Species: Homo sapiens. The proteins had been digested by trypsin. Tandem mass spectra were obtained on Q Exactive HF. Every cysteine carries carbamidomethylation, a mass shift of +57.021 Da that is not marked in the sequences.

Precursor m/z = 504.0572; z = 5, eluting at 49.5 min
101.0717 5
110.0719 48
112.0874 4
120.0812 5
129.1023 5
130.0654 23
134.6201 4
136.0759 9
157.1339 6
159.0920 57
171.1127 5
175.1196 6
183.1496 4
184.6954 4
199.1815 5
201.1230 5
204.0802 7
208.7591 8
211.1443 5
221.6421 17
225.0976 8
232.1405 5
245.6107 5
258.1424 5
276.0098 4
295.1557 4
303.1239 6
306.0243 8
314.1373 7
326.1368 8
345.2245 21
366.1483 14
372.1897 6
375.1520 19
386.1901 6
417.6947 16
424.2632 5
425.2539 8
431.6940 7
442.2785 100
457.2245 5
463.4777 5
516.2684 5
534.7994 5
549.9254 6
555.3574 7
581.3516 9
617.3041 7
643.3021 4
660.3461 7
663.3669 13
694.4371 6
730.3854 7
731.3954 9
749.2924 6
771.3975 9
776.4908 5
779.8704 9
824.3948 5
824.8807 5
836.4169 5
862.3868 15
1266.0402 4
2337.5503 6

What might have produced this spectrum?
1. HSHQDSGLITDYRHWQIPLGR (confidence 0.99)

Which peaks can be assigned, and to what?
Q immonium 101.0717; H immonium 110.0719; R-NH3 immonium 112.0874; Y immonium 136.0759; W immonium 159.0920; internal GL 171.1127; y1 175.1196; internal IP-CO 183.1496; internal IP 211.1443; y4(2+) 221.6421; b2 225.0976; y2 232.1405; b4(2+) 245.6107; internal SGL 258.1424; b5(2+) 303.1239; y3 345.2245; b7-H2O(2+) 366.1483; b7(2+) 375.1520; y4-H2O 424.2632; y4-NH3 425.2539; b8(2+) 431.6940; y4 442.2785; b14(3+) 549.9254; y5 555.3574; y10(2+) 663.3669; b7 749.2924; y12(2+) 771.3975; b14(2+) 824.3948; b8 862.3868

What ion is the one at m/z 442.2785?
m/z 442.2785 = y4; the last 4 residues (PLGR), charge 1+.

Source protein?
Aromatic-L-amino-acid decarboxylase (DDC, P20711), residues 335 to 355.